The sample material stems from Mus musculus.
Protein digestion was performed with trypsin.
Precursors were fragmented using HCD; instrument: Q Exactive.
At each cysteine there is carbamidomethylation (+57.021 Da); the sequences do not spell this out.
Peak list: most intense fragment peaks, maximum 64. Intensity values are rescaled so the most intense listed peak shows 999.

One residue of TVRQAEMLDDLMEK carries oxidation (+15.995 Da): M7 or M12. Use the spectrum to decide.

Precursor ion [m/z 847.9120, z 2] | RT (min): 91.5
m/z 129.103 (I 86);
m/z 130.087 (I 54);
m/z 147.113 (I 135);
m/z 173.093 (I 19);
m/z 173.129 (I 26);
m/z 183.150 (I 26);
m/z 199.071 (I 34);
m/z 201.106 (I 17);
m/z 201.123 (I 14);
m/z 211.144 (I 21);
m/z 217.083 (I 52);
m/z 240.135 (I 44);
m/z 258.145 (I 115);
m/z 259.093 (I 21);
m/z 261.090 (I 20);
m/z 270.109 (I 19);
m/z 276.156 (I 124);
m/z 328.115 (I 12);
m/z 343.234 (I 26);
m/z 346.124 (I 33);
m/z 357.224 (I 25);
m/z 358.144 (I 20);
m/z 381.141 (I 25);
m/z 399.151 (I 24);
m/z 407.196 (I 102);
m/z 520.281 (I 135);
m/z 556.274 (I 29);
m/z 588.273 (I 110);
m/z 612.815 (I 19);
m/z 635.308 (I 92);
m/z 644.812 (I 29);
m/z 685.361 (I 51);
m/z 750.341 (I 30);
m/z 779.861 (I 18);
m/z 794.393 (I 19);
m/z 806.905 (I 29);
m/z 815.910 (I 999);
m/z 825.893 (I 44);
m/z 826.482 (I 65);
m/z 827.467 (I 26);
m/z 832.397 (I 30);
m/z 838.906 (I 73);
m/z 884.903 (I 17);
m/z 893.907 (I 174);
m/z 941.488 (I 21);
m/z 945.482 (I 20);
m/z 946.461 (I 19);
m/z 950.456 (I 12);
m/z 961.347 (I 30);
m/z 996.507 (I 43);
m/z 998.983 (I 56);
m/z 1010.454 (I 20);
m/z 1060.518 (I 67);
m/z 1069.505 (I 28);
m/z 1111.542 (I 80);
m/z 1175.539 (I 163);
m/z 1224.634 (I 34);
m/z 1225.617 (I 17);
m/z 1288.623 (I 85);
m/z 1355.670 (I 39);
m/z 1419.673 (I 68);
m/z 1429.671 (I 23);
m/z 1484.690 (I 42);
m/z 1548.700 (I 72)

Result: site M7, TVRQAEM[Oxidation]LDDLMEK. The ions y4 at 520.281, b10(2+) at 588.273 and b10 at 1175.539 fit M7 and not M12.

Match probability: 99%
Annotated peaks:
| m/z | ion |
|---|---|
| 815.910 | parent-CH4SO(2+) |
| 1175.539 | b10 |
| 520.281 | y4 |
| 147.113 | y1 |
| 276.156 | y2 |
| 258.145 | y2-H2O |
| 588.273 | b10(2+) |
| 407.196 | y3 |
| 635.308 | y5 |
| 129.103 | y1-H2O |
| 1288.623 | b11 |
| 1111.542 | b10-CH4SO |
| 838.906 | parent-H2O(2+) |
| 1548.700 | b13 |
| 1419.673 | b12 |
| 1060.518 | b9 |
| 130.087 | y1-NH3 |
| 685.361 | b6 |
| 996.507 | b9-CH4SO |
| 1355.670 | b12-CH4SO |
| 832.397 | b7 |
| 750.341 | y6 |
| 644.812 | b11(2+) |
| 173.129 | a2 |
| 357.224 | b3 |
| 1010.454 | y8 |
| 945.482 | b8 |
| 261.090 | int ME |
| 946.461 | y8-CH4SO |
| 201.123 | b2 |